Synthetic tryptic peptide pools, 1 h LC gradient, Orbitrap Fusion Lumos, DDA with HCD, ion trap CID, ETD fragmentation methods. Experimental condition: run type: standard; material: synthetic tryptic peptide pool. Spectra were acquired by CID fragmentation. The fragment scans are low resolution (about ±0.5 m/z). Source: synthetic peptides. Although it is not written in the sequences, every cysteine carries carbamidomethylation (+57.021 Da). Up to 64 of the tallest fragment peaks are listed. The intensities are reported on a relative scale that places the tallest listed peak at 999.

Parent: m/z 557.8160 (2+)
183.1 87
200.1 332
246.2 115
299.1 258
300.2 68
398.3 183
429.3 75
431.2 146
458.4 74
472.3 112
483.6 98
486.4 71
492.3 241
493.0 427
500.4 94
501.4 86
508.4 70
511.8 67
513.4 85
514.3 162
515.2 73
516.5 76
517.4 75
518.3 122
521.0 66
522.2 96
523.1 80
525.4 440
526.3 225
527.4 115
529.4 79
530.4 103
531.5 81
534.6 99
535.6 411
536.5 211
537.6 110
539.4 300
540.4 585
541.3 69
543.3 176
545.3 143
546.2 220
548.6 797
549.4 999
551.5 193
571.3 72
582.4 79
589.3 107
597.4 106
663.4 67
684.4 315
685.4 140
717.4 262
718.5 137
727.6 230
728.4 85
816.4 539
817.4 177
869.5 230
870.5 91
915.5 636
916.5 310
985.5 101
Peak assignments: 246.2 [y2] | 431.2 [y4] | 518.3 [y5] | 589.3 [y6] | 717.4 [y7] | 816.4 [y8] | 915.5 [y9] | 458.4 [y9²⁺] | 200.1 [b2] | 299.1 [b3] | 398.3 [b4] | 597.4 [b6] | 684.4 [b7] | 869.5 [b9] | 571.3 [y6-H2O] | 183.1 [b2-NH3] | 508.4 [b5-H2O] | 548.6 [p-H2O²⁺] | 685.4 [b7 iso1] | 718.5 [y7 iso1] | 817.4 [y8 iso1] | 870.5 [b9 iso1] | 916.5 [y9 iso1]
Best match: AQVVKASGQNL (99%)
PTMs: none
Precursor error: +2.9 ppm
Cleavages seen: 7 of 10
Observed mass: 1113.617 Da
Residues whose order the peaks leave open: A1-Q2, G8-Q9, N10-L11